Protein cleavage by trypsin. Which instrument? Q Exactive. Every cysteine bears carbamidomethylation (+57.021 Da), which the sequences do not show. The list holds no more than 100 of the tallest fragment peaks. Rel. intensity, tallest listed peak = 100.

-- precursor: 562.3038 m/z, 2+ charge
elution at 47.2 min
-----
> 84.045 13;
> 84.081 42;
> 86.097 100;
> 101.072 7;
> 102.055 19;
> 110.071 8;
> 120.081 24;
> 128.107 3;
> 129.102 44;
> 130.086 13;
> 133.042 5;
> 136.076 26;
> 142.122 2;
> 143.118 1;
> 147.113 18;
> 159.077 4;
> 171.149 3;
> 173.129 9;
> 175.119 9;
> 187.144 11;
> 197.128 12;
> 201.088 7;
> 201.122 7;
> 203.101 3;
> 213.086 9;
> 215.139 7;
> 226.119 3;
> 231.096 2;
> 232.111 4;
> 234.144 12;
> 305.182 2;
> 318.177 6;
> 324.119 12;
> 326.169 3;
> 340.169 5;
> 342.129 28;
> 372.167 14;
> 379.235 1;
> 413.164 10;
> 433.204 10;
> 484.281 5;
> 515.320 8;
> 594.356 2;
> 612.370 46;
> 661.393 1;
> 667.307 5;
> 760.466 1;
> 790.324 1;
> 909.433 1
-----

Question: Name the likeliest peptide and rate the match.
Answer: [Gln->pyro-Glu]-QTEAVPPIASK
Est. probability: 99%

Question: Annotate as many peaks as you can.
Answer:
86.097  L/I immonium
612.370  y6
129.102  y1-H2O
84.081  K-NH3 immonium
342.129  b3
102.055  E immonium
147.113  y1
84.045  a1
130.086  y1-NH3
197.128  int. VP
324.119  b3-H2O
234.144  y2
413.164  b4
213.086  b2
515.320  y5
201.088  int. EA
101.072  Q immonium
159.077  int. AS
203.101  int. TE-CO
594.356  y6-H2O
231.096  int. TE
305.182  y3
379.235  int. PPIA

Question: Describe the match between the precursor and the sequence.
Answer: +0.9 ppm, based on a calculated m/z of 562.3033.